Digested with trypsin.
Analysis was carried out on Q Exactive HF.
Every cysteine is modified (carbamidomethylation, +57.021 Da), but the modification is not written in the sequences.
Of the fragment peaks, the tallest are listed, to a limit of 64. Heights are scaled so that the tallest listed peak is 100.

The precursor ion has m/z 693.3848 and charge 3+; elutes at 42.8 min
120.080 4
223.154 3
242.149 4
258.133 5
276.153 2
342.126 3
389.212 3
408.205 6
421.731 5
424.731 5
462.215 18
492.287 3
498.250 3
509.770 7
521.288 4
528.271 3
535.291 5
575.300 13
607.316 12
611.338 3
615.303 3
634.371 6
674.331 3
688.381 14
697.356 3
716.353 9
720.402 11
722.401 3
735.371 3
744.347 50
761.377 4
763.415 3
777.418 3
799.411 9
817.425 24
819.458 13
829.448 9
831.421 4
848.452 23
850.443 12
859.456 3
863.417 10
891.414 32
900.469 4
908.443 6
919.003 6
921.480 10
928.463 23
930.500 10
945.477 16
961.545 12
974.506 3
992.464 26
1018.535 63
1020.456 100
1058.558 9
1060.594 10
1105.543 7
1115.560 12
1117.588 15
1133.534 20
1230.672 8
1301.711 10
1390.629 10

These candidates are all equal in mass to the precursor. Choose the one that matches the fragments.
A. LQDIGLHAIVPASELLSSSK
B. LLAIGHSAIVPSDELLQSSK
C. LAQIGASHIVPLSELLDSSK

Option A, LQDIGLHAIVPASELLSSSK. The counts of b and y ions that match are 19 for A, 0 for B and 0 for C.

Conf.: 0.99
Marked peaks: [(408.205, "y4"), (521.288, "y5"), (634.371, "y6"), (763.415, "y7"), (850.443, "y8"), (921.480, "y9"), (1018.535, "y10"), (509.770, "y10²⁺"), (1117.588, "y11"), (1230.672, "y12"), (1301.711, "y13"), (919.003, "y18²⁺"), (242.149, "b2"), (777.418, "b7"), (389.212, "b7²⁺"), (848.452, "b8"), (424.731, "b8²⁺"), (961.545, "b9"), (1060.594, "b10"), (974.506, "y19-NH3²⁺"), (831.421, "b8-NH3"), (498.250, "int(PASEL)"), (611.338, "int(PASELL)")]
Likely also present: RLEESEFELQELLGEEK/3 at m/z 693.35, with y2 276.153, y4 462.215, b4 528.271, y5 575.300, b5 615.303, y6 688.381, b6 744.347, y7 817.425, b7 891.414, y8 945.477, b8 1020.456, y9 1058.558, b9 1133.534, b11 1390.629